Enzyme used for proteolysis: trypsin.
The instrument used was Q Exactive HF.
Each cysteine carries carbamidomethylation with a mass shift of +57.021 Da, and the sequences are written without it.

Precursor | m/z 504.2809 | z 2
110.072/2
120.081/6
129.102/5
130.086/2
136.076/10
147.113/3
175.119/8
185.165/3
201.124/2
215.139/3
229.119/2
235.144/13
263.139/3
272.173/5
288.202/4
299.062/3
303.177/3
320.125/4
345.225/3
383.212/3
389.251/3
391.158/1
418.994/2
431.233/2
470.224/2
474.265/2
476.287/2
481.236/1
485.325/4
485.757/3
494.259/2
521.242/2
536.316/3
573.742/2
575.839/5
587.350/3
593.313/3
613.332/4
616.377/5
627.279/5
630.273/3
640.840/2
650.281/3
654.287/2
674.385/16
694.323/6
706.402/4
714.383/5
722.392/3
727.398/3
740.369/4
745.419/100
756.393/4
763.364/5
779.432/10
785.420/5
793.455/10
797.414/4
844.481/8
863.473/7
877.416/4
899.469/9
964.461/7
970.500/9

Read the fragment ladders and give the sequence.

The precursor sits at m/z 504.2809 with charge 2+, so the neutral mass is 1006.547 Da.

Beginning at water plus a proton (19.018), read the y ions from the C-terminus:
y1 175.119: +156.101 = R
y2 288.202: +113.083 = L/I
y3 345.225: +57.023 = G
y4 474.265: +129.040 = E
y5 587.350: +113.085 = L/I
y6 674.385: +87.035 = S
y7 745.419: +71.034 = A
y8 844.481: +99.062 = V
From the last y ion up to MH+: 163.07 = Y

The matched peptide reads YVASLEGLR and has a calculated mass of 1006.545 Da. The ladders do not distinguish L from I.

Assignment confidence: high
Explained peaks: y1 (175.119) | y2 (288.202) | y3 (345.225) | y4 (474.265) | y5 (587.350) | y6 (674.385) | y7 (745.419) | y8 (844.481) | b2 (263.139) | y7-H2O (727.398) | a2 (235.144) | int. SL (201.124) | imm. Y (136.076)